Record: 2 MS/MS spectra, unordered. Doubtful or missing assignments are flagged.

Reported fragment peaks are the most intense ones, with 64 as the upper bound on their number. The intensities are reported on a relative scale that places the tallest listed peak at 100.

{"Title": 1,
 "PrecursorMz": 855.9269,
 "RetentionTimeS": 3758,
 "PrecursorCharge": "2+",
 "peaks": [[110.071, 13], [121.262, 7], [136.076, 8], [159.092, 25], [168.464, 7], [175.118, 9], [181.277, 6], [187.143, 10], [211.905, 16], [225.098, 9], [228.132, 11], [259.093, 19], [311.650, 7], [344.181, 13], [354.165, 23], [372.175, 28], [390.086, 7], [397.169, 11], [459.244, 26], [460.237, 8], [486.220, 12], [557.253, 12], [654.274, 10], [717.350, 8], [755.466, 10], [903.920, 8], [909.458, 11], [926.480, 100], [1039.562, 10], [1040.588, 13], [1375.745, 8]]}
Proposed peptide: (+27.99)-ETLNADIPLAADHFR (confidence 85%)
Theoretical neutral mass: 1709.8373 Da
Bond coverage: 8 of 14
Annotated peaks: 175.118 is y1, 459.244 is y3, 926.480 is y8, 1039.562 is y9, 259.093 is b2, 372.175 is b3, 486.220 is b4, 557.253 is b5, 909.458 is y8-NH3, 354.165 is b3-H2O, 654.274 is b6-H2O, 344.181 is a3, 228.132 is LN internal, 110.071 is immonium H

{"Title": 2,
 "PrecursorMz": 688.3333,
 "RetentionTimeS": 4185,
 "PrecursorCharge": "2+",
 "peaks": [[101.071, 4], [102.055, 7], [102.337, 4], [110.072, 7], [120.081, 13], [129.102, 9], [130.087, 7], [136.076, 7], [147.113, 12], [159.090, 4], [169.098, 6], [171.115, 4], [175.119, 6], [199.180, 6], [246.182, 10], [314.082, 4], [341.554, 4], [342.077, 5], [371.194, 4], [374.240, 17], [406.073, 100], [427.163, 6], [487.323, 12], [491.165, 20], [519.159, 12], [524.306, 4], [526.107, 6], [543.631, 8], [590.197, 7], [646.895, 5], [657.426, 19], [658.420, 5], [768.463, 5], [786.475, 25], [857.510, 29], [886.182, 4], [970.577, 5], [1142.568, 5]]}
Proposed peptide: C(+39.99)DM(+15.99)IAEGIIGAVK (confidence 75%)
Annotated peaks: 147.113 is y1, 246.182 is y2, 374.240 is y4, 487.323 is y5, 657.426 is y7, 786.475 is y8, 857.510 is y9, 406.073 is b3, 519.159 is b4, 590.197 is b5, 129.102 is y1-H2O, 130.087 is y1-NH3, 768.463 is y8-H2O, 342.077 is b3-CH4SO, 491.165 is a4, 371.194 is IAEG internal, 102.055 is immonium E

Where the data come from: Enzyme: trypsin.